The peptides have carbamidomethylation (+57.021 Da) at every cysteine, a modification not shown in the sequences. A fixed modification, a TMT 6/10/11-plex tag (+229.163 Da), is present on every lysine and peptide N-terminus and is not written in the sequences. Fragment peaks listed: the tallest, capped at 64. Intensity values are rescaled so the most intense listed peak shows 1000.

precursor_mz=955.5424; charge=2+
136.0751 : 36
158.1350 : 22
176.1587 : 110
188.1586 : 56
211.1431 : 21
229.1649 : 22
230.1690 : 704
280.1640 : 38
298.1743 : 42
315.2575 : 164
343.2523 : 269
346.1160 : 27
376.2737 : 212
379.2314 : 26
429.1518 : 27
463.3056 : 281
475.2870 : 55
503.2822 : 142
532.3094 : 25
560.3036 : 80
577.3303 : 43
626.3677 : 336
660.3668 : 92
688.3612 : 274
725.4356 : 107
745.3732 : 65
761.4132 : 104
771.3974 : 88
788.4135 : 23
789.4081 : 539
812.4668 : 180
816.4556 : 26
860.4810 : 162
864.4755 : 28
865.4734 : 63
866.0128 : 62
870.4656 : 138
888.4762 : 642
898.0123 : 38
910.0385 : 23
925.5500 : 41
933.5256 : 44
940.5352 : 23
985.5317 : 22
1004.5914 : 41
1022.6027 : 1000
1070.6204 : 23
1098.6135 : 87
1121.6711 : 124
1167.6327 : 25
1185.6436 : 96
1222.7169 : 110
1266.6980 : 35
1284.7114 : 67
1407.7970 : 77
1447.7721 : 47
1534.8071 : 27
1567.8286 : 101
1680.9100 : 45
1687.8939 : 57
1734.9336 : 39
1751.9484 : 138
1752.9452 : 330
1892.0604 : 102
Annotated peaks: [(376.27, "y(1)"), (463.31, "y(2)"), (626.37, "y(3)"), (725.44, "y(4)"), (812.47, "y(5)"), (925.55, "y(6)"), (1022.60, "y(7)"), (1121.67, "y(8)"), (1222.72, "y(9)"), (1407.80, "y(11)"), (1567.83, "y(12)"), (343.25, "b(1)"), (503.28, "b(2)"), (560.30, "b(3)"), (688.36, "b(4)"), (789.41, "b(5)"), (888.48, "b(6)"), (985.53, "b(7)"), (1098.61, "b(8)"), (1185.64, "b(9)"), (1284.71, "b(10)"), (1447.77, "b(11)"), (1534.81, "b(12)"), (1004.59, "y(7)-H2O"), (771.40, "b(5)-H2O"), (870.47, "b(6)-H2O"), (1167.63, "b(9)-H2O"), (1266.70, "b(10)-H2O"), (315.26, "a(1)"), (475.29, "a(2)"), (532.31, "a(3)"), (660.37, "a(4)"), (761.41, "a(5)"), (860.48, "a(6)"), (1070.62, "a(8)"), (211.14, "int(PL)"), (280.16, "int(TVP-H2O)"), (298.17, "int(TVP)"), (346.12, "int(CGQ)"), (136.08, "immonium Y"), (230.17, "tag ion")]
ID: LCGQTVPLSVYSK
Assignment confidence: 99%
Formula: C80[13C]8H146N18[15N]2O24S; Precursor error: -2.4 ppm; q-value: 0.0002; Order not fixed by the main ion series: none

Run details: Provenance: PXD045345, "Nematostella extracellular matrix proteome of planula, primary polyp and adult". Species of origin: Nematostella vectensis. Peptides were produced with trypsin as the protease. These spectra were measured on Q Exactive.